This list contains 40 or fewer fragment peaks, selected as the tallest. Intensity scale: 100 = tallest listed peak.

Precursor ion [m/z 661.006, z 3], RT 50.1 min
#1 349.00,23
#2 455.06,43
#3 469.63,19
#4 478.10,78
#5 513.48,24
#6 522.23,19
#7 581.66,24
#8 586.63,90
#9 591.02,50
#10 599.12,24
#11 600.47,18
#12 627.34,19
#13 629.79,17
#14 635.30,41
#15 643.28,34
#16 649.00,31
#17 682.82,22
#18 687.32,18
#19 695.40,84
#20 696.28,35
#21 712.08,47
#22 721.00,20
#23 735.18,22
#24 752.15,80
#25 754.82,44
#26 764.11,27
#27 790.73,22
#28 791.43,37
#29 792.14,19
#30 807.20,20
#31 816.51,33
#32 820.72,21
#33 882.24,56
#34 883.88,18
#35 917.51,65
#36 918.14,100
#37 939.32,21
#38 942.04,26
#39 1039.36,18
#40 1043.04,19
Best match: VNQIGSLTETFEAIEMAK - very high
PTMs: none
Elemental formula: C86H141N21O30S
Calculated mass: 1979.9874 Da
Backbone bonds with an ion: 13 of 17
Protein match: Enolase (eno, A0A2T5IN80)
Protein positions: 341-358
Taxon: Trichococcus patagoniensis
Neutral mass: 1979.996 Da
Stretches of unproven order: V1-Q3, T8-E9, E12-A13
Annotation:
  349.00 y3
  478.10 y4
  591.02 y5
  791.43 y7
  469.63 y8++
  1039.36 y9
  635.30 y11++
  735.18 y13++
  764.11 y14++
  820.72 y15++
  455.06 b4
  599.12 b6
  712.08 b7
  522.23 b10++
  752.15 b14++
  816.51 b15++
  882.24 b16++
  918.14 b17++
  682.82 y12-H2O++
  586.63 b11-H2O++

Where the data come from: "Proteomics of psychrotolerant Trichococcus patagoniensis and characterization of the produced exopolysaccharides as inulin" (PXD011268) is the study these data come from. Sample species: Trichococcus patagoniensis. The sample: strain: DSM 18806T; material: cells; treatment: growth at 30 °C; extract: French press lysate, in-gel tryptic digest; fraction: gel slice c. Enzyme: trypsin. Recorded with CID fragmentation (instrument: LTQ Orbitrap). Expect fragment mass errors of up to 0.5 m/z.